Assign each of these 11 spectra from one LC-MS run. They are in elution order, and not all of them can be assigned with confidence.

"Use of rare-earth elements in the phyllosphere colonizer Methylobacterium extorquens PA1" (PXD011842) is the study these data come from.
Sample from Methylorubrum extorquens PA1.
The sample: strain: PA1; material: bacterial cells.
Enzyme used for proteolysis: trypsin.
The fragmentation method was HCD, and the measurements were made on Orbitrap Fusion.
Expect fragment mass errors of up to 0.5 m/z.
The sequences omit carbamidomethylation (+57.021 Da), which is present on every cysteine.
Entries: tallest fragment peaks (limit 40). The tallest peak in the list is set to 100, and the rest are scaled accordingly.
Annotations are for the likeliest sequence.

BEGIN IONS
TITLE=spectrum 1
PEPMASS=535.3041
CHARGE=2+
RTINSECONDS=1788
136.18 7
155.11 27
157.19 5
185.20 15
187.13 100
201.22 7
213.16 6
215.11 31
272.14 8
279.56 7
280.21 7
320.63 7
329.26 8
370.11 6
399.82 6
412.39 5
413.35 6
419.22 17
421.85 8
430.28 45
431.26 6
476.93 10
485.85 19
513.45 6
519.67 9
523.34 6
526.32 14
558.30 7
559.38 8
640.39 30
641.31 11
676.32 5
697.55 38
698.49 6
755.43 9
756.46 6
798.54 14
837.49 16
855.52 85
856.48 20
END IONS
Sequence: unidentified
Neutral mass: 1068.594 Da

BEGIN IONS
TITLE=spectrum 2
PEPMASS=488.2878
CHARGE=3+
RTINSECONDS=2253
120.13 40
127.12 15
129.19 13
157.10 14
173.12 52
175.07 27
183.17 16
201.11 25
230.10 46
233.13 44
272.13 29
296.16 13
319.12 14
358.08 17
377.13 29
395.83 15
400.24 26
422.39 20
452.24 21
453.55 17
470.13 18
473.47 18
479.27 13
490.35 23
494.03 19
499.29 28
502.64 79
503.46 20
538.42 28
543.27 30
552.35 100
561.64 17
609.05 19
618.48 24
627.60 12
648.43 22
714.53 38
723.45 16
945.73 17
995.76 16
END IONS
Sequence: none found
Neutral mass: 1461.842 Da

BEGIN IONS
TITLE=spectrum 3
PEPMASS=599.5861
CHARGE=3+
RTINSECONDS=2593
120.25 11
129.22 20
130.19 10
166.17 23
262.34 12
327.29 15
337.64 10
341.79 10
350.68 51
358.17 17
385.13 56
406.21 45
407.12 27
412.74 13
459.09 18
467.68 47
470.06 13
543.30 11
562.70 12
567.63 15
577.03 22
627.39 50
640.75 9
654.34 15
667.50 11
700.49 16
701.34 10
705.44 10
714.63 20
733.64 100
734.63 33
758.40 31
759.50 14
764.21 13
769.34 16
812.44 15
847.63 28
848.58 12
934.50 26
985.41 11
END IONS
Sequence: no confident match
Neutral mass: 1795.736 Da

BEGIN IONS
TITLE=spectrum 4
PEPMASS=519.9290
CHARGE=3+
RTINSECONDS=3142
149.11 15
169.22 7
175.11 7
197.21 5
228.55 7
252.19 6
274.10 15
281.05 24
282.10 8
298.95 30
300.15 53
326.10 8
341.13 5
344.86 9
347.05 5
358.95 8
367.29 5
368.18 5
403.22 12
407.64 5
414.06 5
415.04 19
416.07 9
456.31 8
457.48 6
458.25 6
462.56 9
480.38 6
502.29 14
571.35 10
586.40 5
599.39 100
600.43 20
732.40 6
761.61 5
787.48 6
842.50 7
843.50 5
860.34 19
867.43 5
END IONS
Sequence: no confident match
Neutral mass: 1556.765 Da

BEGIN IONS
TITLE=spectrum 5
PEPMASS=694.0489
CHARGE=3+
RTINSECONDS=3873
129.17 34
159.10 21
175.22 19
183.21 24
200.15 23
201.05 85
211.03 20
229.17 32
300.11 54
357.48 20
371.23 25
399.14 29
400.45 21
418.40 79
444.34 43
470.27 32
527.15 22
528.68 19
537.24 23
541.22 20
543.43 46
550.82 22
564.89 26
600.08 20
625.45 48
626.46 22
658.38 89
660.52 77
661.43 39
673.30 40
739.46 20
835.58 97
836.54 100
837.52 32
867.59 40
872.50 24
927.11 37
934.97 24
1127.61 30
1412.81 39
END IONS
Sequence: unassigned
Neutral mass: 2079.125 Da

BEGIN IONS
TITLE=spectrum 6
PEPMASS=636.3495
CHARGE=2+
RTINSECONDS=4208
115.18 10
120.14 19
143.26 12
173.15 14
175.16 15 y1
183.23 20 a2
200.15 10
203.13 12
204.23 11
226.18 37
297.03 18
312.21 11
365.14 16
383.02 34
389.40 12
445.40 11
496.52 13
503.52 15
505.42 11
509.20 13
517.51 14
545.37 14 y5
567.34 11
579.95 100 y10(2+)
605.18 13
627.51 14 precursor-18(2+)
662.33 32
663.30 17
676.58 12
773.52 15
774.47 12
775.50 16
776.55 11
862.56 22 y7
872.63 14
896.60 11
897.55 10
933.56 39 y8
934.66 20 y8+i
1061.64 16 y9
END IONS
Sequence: IPQAWMLTGVR
Confidence in the match: high
PTMs: none
Chemical formula: C58H94N16O14S
Calculated mass: 1270.6856 Da
Intensity explained: 36%
From protein: DNA polymerase III subunit gamma/tau (dnaX, A0AAX3WK65)
Neutral mass: 1270.684 Da

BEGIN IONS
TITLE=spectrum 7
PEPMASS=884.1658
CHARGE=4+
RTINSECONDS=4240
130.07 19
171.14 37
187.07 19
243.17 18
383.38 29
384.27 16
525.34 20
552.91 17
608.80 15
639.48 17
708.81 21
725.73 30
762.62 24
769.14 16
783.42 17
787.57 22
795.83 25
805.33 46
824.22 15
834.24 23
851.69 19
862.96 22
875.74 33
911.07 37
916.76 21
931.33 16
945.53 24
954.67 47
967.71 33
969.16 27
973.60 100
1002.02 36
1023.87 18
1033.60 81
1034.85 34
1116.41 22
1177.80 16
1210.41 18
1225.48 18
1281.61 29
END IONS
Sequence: unidentified
Neutral mass: 3532.634 Da

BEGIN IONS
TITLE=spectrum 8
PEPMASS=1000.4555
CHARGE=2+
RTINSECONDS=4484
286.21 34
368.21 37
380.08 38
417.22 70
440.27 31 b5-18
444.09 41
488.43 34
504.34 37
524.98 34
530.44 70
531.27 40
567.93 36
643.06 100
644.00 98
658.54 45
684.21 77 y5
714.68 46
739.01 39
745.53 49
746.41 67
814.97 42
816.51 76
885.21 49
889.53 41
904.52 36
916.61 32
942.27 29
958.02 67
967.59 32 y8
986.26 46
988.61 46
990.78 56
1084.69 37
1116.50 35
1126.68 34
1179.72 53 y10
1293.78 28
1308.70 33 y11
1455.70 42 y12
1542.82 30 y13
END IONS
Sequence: IDASASFEPDALVYCGER
Confidence in the match: high
PTMs: only the fixed ones
Chemical formula: C86H130N22O31S
Calculated mass: 1998.8993 Da
Intensity explained: 16%
Neutral mass: 1998.896 Da

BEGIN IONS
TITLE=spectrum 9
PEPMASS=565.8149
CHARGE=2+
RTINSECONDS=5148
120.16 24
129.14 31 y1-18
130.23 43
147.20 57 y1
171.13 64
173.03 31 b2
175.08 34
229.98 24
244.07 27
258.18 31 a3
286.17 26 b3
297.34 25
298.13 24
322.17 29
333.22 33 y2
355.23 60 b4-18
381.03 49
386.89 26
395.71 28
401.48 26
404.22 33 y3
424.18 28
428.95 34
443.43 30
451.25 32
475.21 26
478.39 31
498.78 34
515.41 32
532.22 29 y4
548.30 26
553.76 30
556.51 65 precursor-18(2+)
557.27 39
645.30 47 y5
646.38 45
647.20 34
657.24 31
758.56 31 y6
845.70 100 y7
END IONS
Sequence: DGLSLLQAWK
Confidence in the match: very high
PTMs: none
Chemical formula: C52H83N13O15
Calculated mass: 1129.6132 Da
Intensity explained: 40%
Neutral mass: 1129.615 Da

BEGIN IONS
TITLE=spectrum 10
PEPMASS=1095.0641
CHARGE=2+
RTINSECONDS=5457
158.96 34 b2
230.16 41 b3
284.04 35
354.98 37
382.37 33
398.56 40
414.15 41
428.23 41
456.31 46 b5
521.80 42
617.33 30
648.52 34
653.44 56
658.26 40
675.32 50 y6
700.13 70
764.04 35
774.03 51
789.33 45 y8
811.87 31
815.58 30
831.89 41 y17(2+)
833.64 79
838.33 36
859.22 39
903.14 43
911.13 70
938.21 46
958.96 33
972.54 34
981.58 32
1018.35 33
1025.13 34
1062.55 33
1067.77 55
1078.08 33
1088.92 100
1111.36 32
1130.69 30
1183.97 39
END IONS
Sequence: TGAILAFSVEAGALVGGANADER
Confidence in the match: low
Neutral mass: 2188.114 Da

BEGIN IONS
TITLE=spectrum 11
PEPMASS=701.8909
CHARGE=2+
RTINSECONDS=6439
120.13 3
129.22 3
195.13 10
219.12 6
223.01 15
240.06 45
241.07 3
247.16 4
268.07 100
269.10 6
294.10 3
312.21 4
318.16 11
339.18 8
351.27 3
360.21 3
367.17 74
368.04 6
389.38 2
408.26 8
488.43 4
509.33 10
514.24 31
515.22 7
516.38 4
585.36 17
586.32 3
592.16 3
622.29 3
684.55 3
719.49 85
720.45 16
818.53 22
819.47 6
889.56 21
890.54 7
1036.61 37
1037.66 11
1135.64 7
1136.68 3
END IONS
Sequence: no confident match
Neutral mass: 1401.767 Da